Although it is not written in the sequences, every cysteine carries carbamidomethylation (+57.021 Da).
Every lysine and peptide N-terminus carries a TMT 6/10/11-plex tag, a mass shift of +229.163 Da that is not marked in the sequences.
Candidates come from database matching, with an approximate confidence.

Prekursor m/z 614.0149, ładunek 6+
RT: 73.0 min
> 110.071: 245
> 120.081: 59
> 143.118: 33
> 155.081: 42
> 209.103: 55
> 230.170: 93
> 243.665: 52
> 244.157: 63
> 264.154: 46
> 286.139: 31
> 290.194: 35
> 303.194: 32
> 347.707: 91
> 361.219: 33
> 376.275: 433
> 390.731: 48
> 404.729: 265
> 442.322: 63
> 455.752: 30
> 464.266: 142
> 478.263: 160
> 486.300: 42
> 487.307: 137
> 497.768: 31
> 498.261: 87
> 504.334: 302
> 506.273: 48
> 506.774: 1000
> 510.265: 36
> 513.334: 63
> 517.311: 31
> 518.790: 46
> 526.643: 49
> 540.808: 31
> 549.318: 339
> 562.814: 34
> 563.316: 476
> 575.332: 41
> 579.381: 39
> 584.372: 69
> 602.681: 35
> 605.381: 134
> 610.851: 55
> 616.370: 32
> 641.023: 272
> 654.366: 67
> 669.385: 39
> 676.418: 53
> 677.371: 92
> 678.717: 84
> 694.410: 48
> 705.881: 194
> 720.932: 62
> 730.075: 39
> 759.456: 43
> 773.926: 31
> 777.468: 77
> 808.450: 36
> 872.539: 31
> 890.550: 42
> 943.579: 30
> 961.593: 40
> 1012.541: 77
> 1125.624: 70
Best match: KVADALANAAGHLDDLPGALSALSDLHAHK
P(correct): 0.98
Matched intensity: 26%
Bond coverage: 14 of 29
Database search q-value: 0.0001
Explained peaks:
| m/z | ion |
|---|---|
| 110.071 | H immonium |
| 230.170 | intact tag |
| 286.139 | internal VAD |
| 361.219 | y4 2+ |
| 376.275 | y1 |
| 513.334 | y2 |
| 518.790 | y7 2+ |
| 526.643 | b12 3+ |
| 575.332 | y8 2+ |
| 584.372 | y3 |
| 602.681 | b14 3+ |
| 610.851 | y9 2+ |
| 641.023 | b15 3+ |
| 654.366 | y10 2+ |
| 678.717 | b16 3+ |
| 720.932 | b11 2+ |
| 730.075 | b18 3+ |
Probable co-eluting peptide: VIHDNFGIVEGLM(+15.99)TTVHAITATQK/5 at m/z 614.74, with b2 442.322, y2 504.334, b3 579.381, y3 605.381, y4 676.418, b4 694.410, y5 777.468, b5 808.450, y6 890.550, y7 961.593, b7 1012.541, b8 1125.624

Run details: Source species: Mus musculus. Recorded for this sample: strain: C57BL/6N; sex: male and female mixed in TMT set. Digestion of the proteins employed trypsin. MS2 spectra: HCD, acquired on Orbitrap Exploris 240.